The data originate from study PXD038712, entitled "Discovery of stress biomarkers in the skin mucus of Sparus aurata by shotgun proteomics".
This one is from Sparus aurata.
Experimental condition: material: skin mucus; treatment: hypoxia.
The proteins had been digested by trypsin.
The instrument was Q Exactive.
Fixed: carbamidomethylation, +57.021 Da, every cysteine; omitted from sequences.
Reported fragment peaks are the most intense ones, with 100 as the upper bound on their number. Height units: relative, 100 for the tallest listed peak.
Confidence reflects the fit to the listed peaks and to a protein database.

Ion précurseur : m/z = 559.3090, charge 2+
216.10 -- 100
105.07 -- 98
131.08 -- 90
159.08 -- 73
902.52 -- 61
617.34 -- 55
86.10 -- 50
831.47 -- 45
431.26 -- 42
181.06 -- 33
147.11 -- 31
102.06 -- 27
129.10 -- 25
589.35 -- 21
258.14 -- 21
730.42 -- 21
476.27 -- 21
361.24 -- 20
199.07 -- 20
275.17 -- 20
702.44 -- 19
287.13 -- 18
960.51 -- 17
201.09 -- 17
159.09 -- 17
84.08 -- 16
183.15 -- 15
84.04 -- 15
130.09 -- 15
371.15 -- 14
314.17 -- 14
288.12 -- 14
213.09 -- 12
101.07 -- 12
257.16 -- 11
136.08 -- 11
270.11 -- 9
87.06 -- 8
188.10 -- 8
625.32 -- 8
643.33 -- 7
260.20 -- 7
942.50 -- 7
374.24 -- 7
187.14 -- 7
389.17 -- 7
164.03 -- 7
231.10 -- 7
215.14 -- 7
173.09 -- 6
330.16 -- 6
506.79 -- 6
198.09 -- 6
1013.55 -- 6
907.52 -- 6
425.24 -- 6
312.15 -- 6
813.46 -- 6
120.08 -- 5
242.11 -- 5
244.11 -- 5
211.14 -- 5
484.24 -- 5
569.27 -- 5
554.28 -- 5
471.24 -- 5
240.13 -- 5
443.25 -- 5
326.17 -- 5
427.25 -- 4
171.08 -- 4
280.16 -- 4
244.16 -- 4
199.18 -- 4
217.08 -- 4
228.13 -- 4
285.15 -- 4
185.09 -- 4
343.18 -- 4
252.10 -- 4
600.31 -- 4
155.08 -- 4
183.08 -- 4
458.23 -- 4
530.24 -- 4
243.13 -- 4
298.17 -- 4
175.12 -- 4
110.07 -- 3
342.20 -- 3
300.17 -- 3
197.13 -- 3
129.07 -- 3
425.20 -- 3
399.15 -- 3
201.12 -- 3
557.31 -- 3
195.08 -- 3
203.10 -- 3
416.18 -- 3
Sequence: SQAELIDTIK
Confidence in the match: 0.99
Not ruled out: none
Modifications: none
Formula: C48H84N12O18
Error: +0.7 ppm
Matched intensity: 43%
Annotation: 147.11 y1+; 260.20 y2+; 361.24 y3+; 476.27 y4+; 589.35 y5+; 702.44 y6+; 831.47 y7+; 902.52 y8+; 216.10 b2+; 287.13 b3+; 416.18 b4+; 129.10 y1-H2O+; 130.09 y1-NH3+; 813.46 y7-H2O+; 443.25 y8-NH3++; 1013.55 y9-NH3+; 506.79 y9-H2O++; 198.09 b2-H2O+; 199.07 b2-NH3+; 270.11 b3-NH3+; 399.15 b4-NH3+; 625.32 b6-NH3+; 188.10 a2+; 312.15 internal IDT-H2O; 314.17 internal AEL; 330.16 internal IDT; 342.20 internal LID; 427.25 internal AELI; 84.04 immonium E-H2O; 84.08 immonium K-NH3; 86.10 immonium L/I; 101.07 immonium Q; 102.06 immonium E
Probable co-eluting peptide: SAETLWGVQK, 2+, precursor 559.80. Ions: 159.08 b2+; 275.17 y2+; 288.12 b3+; 374.24 y3+; 389.17 b4+; 431.26 y4+; 617.34 y5+; 730.42 y6+; 960.51 y8+